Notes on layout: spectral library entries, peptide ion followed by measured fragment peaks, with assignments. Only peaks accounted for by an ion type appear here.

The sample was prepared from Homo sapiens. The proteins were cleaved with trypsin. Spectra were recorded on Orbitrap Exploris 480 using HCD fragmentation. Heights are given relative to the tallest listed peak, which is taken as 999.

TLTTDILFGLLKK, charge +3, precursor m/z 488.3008
-----
187.144/999 (a2)
120.081/485 (Imm-F)
705.464/321 (y6)
129.102/241 (y1-H2O)
818.549/233 (y7)
318.129/210 (int. TTD)
558.395/194 (y5)
215.139/184 (b2)
1046.658/151 (y9)
130.086/139 (y1-NH3)
275.207/117 (y2)
300.119/95 (int. TTD-H2O)
318.181/93 (int. LFG)
147.113/79 (y1)
627.336/79 (b6-H2O)
185.092/78 (int. TT-H2O)
931.630/77 (y8)
242.185/74 (int. LK)
201.124/69 (int. DI-CO)
624.881/65 (y11++)
388.292/65 (y3)
233.165/63 (int. LF-CO)
514.250/60 (b5-H2O)
203.102/59 (int. TT)
431.211/46 (int. LTTD)
199.181/45 (int. IL-CO)
197.128/42 (b2-H2O)
330.166/38 (int. TDI)
532.265/37 (b5)
501.374/30 (y4)
229.117/29 (int. DI)
227.176/28 (int. IL)
261.159/28 (int. LF)
217.082/26 (int. TD)
-----
Chance of being right: 99%